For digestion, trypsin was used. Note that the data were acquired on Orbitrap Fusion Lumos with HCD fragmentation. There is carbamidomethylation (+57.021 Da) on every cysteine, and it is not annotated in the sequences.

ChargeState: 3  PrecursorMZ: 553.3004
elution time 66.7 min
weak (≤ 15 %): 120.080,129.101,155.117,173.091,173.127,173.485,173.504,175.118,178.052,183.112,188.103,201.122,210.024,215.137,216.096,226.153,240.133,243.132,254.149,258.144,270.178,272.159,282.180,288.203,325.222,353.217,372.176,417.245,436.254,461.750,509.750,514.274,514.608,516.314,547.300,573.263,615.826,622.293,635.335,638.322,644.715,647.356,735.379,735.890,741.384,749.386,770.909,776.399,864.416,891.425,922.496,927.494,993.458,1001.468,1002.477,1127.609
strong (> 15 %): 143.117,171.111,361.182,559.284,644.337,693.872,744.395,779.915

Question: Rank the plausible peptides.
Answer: {"VATVGLVTSTRPDGER": "99%"}

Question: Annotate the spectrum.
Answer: 175.12 is y_1 +R, 361.18 is y_3 +GE, 573.26 is y_5 +PD, 509.75 is y_9^2+, 559.28 is y_10^2+ +V, 615.83 is y_11^2+ +L, 644.34 is y_12^2+ +G, 693.87 is y_13^2+ +V, 744.40 is y_14^2+ +T, 779.92 is y_15^2+ +A, 171.11 is b_2 +VA, 272.16 is b_3 +T, 1001.47 is y_9-NH3, 635.34 is y_12-H2O^2+, 770.91 is y_15-H2O^2+, 254.15 is b_3-H2O, 353.22 is b_4-H2O, 143.12 is a_2, 547.30 is precursor-H2O^3+, 173.09 is int. AT, 173.13 is int. TV-CO, 183.11 is int. TV-H2O, 201.12 is int. TV, 240.13 is int. TVG-H2O, 258.14 is int. TVG, 1002.48 is y_9-NH3 isotope
Looks chimeric with: NTDEMVELR/2 at m/z 553.76, with 216.10 is b_2, 288.20 is y_2, 417.25 is y_3, 516.31 is y_4, 647.36 is y_5, 776.40 is y_6, 891.43 is y_7